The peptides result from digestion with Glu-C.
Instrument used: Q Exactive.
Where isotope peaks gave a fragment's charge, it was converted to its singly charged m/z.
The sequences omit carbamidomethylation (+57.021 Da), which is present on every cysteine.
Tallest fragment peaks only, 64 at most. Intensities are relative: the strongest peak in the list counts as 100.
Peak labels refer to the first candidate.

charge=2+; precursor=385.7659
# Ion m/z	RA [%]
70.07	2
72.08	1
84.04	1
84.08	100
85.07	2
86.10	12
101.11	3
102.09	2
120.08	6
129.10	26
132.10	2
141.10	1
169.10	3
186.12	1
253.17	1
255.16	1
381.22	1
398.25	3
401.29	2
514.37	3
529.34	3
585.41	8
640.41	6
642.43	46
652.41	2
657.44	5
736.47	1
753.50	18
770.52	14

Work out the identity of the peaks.
  132.10 y1 +L
  401.29 y3 +RL
  514.37 y4 +I
  585.41 y5 +A
  642.43 y6 +G
  186.12 b2 +KG
  169.10 b2-NH3
  255.16 b5-NH3++
  101.11 a1
  770.52 prec
  398.25 internal GAIR
  84.08 immonium K-NH3
  86.10 immonium L/I

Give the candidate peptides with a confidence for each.
KGAIRLL, 0.99

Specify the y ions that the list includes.
y1, y3, y4, y5 and y6.

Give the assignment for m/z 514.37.
Peak m/z 514.37 -> y4: the last 4 residues (IRLL), charge 1+.

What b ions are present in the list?
b2.

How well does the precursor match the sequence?
Calculated m/z: 385.7660; error: -0.2 ppm.